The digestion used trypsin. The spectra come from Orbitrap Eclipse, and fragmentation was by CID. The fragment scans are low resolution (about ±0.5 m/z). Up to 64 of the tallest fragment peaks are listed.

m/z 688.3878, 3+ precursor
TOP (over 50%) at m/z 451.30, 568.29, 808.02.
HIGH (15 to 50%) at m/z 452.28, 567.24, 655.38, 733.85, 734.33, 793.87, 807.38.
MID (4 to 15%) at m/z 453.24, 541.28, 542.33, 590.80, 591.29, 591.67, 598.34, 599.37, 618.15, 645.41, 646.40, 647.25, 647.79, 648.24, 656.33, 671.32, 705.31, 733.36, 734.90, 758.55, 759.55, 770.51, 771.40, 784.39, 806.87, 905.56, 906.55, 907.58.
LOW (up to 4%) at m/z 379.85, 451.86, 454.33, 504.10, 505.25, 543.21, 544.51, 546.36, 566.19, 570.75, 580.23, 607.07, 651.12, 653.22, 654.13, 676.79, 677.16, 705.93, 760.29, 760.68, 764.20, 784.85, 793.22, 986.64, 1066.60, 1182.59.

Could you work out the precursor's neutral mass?
2062.142 Da, from (m/z − 1.00728) × 3.

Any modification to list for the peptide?
Yes, it has a TMTpro tag on the N-terminus, carbamidomethylation on C7 and a TMTpro tag on K13.

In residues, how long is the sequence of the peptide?
Residues: 13.

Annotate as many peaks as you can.
451.30 = y1, 546.36 = b3, 591.29 = b8^2, 598.34 = y2, 645.41 = b4, 647.79 = b9^2, 653.22 = y8^2, 655.38 = y3, 656.33 = y3 M+1, 733.85 = b11^2, 758.55 = b5, 770.51 = y4, 807.38 = b12^2, 905.56 = b6, 906.55 = b6 M+1

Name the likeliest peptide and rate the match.
(+304.21)-GLAVLFC(+57.02)DLDGFK(+304.21)
Conf.: very high

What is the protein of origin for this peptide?
Diguanylate cyclase (J4032_34495, A0ABY3WTB0), residues 437 to 449; the same sequence is also encoded elsewhere (other genes: 1).

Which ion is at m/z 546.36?
The ion b3 gives the peak at m/z 546.36; it corresponds to the first 3 residues (GLA), charge 1+.

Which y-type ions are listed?
y1, y2, y3, y4 and y8.

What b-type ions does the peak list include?
b3, b4, b5, b6, b8, b9, b11 and b12.